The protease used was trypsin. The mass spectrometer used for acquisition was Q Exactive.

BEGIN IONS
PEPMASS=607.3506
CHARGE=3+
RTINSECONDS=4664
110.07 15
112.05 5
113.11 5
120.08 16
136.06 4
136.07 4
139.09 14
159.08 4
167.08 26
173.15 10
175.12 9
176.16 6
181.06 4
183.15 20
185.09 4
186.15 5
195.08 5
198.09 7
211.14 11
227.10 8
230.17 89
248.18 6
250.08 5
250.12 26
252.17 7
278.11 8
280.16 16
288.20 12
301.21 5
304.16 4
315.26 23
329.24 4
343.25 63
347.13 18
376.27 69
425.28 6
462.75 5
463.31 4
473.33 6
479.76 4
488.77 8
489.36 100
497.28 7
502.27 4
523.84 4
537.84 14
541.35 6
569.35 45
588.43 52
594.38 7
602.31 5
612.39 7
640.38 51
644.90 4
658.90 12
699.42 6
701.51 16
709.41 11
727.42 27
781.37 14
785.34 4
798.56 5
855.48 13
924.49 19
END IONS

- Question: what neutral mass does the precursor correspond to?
  The expression (m/z − 1.00728) × 3 evaluates to 1819.030 Da.

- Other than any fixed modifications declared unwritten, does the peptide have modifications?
  Yes, a TMT 6/10/11-plex tag on the N-terminus, phosphorylation on S7 and a TMT 6/10/11-plex tag on K12.

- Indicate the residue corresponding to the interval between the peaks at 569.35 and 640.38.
  Difference 71.03, in line with alanine (A) (residue mass 71.04).

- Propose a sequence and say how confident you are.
  - [TMT6plex]-LPEASQS[Phospho]PLVLK[TMT6plex] - 99%

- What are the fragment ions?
  159.08 int(AS); 183.15 int(PL-CO); 211.14 int(PL); 227.10 int(PE); 230.17 intact tag; 315.26 a1; 343.25 b1; 376.27 y1; 489.36 y2; 541.35 a3; 569.35 b3; 588.43 y3; 612.39 a4; 640.38 b4; 699.42 a5; 701.51 y4; 709.41 b5-H2O; 727.42 b5; 798.56 y5; 855.48 b6; 924.49 b7-H3PO4

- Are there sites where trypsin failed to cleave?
  Zero missed sites.

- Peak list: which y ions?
  y1, y2, y3, y4 and y5.